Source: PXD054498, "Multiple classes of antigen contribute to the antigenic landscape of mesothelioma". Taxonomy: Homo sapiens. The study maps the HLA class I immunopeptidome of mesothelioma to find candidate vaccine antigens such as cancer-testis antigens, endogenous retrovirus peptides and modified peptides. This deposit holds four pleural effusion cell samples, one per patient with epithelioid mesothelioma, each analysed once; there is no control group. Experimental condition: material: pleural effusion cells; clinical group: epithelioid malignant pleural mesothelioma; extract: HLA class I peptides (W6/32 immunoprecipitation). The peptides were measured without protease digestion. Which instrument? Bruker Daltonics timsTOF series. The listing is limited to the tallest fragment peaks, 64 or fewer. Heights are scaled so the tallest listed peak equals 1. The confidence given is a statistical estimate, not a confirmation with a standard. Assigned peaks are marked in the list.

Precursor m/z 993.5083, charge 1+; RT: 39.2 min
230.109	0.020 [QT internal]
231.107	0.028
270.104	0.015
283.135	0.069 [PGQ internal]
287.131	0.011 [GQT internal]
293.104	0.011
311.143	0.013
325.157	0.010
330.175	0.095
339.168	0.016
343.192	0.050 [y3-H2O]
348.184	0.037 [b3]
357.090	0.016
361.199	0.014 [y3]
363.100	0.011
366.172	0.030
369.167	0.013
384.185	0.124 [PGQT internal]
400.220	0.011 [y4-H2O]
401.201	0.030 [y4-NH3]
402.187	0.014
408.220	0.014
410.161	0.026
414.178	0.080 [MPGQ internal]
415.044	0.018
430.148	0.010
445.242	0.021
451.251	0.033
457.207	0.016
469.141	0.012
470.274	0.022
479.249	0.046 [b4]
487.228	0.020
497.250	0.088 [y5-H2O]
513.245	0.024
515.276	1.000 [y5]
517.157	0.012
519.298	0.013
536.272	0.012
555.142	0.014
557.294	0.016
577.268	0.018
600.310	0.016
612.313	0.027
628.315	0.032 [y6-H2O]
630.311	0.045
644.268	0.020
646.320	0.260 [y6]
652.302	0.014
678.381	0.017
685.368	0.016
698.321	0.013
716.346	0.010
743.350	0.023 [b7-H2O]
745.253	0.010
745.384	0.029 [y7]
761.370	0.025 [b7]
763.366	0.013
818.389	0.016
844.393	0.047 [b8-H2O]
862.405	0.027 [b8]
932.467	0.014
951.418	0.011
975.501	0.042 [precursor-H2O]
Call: FTVMPGQTL - very strong, 99%
PTMs: none | Chemical formula: C45H72N10O13S | Precursor mass error: +0.9 ppm | Intensity explained: 72% | Bond coverage: 6 of 8 | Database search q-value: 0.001 | Protein: ATP-binding cassette sub-family B member 6 (ABCB6, Q9NP58) | Residues: 611-619 | Species: Homo sapiens | Neutral mass: 992.501 Da | Order not fixed by the main ion series: F1-T2, P5-G6